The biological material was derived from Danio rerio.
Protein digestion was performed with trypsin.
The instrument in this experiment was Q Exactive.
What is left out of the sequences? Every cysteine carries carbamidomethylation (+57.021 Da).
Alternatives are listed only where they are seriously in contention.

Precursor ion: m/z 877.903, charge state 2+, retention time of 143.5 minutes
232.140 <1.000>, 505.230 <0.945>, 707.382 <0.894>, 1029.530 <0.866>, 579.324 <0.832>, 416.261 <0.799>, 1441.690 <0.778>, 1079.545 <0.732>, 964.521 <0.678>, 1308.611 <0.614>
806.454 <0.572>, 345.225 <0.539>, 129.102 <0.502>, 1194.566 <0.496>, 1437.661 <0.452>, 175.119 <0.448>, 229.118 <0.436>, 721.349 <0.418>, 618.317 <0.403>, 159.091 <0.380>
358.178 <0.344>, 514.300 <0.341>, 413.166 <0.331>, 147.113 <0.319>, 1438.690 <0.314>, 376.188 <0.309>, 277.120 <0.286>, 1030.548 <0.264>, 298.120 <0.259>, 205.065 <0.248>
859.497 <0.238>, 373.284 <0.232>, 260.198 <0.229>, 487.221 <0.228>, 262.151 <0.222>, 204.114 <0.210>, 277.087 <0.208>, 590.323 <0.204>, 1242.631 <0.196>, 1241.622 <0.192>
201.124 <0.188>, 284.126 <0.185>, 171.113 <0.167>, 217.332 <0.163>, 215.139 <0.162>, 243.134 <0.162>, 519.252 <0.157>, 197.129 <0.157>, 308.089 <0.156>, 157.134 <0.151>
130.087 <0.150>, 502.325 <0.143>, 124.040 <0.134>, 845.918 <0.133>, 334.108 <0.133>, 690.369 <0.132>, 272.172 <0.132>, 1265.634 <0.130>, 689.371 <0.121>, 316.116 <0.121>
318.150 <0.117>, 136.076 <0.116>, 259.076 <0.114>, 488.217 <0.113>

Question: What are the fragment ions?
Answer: 136.076 -> immonium Y, 171.113 -> b2, 175.119 -> y1, 205.065 -> int(GM[Oxidation]), 232.140 -> y2, 259.076 -> int(M[Oxidation]E-H2O), 277.087 -> int(M[Oxidation]E), 318.150 -> b3, 334.108 -> int(GM[Oxidation]E), 345.225 -> y3, 416.261 -> y4, 579.324 -> y5, 707.382 -> y6, 806.454 -> y7, 964.521 -> y9, 1079.545 -> y10, 1194.566 -> y11, 1308.611 -> y12, 1437.661 -> y13

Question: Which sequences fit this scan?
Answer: IGM[Oxidation]ENDDSAVQYAIGR
Estimated probability: 0.99

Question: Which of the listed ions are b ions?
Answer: b2 and b3.

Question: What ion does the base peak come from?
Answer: For m/z 232.140, the assignment is y2: the last 2 residues (GR), charge 1+.